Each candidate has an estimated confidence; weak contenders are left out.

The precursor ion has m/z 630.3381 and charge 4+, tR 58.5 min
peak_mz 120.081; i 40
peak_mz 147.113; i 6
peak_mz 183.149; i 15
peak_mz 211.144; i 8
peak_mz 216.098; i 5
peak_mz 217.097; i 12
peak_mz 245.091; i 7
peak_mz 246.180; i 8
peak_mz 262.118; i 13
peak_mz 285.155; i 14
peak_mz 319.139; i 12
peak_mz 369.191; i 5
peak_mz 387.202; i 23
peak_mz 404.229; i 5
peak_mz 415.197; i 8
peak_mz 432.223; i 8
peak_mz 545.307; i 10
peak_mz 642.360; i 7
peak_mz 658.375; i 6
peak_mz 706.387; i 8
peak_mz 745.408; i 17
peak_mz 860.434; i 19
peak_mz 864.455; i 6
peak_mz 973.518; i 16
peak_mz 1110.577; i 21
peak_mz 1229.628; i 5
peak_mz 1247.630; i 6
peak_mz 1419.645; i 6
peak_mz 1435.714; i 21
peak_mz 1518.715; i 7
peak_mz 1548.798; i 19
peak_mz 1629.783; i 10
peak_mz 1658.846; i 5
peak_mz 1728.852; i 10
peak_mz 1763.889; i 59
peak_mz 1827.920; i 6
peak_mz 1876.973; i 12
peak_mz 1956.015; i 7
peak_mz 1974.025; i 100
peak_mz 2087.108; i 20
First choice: FNGIIPISQLSTHHIDSPSEVVK
Confidence: secure, 99%
Elemental formula: C113H180N30O35; Cleavages seen: 16 of 22; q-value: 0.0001; Source protein: Small ribosomal subunit protein bS1 (rpsA, Q99U14); Protein positions: 40-62; Organism: Staphylococcus aureus; Neutral mass: 2517.323 Da; Residues the ladder does not order: F1-N2, S8-Q9, S11-T12, P18-V21
Assignments: 1974.025 (y(18)), 1763.889 (y(16)), 120.081 (imm(F)), 1110.577 (y(10)), 1435.714 (y(13)), 2087.108 (y(19)), 860.434 (y(8)), 1548.798 (y(14)), 745.408 (y(7)), 973.518 (y(9)), 183.149 (internal IP-CO), 285.155 (internal NGI), 262.118 (b(2)), 1876.973 (y(17)), 319.139 (b(3)), 545.307 (b(5)), 246.180 (y(2)), 415.197 (b(4)-NH3), 432.223 (b(4)), 211.144 (internal IP), 1956.015 (y(18)-H2O), 245.091 (b(2)-NH3), 642.360 (b(6)), 1247.630 (y(11)), 658.375 (y(6)), 147.113 (y(1)), 216.098 (internal SQ), 1658.846 (y(15)-H2O), 1229.628 (y(11)-H2O), 404.229 (a(4))

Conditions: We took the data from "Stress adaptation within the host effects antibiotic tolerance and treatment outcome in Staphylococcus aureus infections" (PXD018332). Origin (species): Staphylococcus aureus. Recorded for this sample: extract: insoluble protein fraction, trypsin digest. Protease for the digest: trypsin. Acquisition was done on Q Exactive.